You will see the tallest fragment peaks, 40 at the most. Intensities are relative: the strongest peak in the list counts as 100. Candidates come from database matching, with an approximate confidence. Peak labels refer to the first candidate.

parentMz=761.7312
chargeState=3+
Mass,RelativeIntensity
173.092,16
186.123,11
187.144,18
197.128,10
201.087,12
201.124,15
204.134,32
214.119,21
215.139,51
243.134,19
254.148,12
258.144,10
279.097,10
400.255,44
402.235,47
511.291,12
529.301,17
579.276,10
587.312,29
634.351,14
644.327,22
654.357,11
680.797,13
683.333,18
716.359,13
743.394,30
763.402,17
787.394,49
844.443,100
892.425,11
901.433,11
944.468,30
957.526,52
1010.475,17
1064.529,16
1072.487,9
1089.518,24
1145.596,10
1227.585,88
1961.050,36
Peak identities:
844.443 y8
1227.585 b12
957.526 y9
215.139 int(TI)
400.255 y4
204.134 y2
743.394 y7
944.468 b9
644.327 b6
214.119 b2
187.144 int(TI-CO)
529.301 y5
201.124 int(TV)
254.148 int(PVG)
511.291 y5-H2O
186.123 a2
197.128 int(PV)
Ranking:
1) (+57.02)-VGSETIKGDPDAVLTVDEPVGK 30%
Precursor neutral mass: 2282.172 Da

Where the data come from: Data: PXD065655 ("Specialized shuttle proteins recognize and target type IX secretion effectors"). The sample derives from Flavobacterium johnsoniae. Sample details: strain: CJ1827 (streptomycin-resistant derivative of ATCC 17061); material: cell lysate; medium: Casitone Yeast Extract (CYE); extract: anti-GFP co-immunoprecipitation after DSSO cross-linking. The protein sample was treated with trypsin for digestion. Mass spectrometer: Q Exactive Plus. Fragment peaks have been charge-reduced to 1+ wherever their charge could be determined.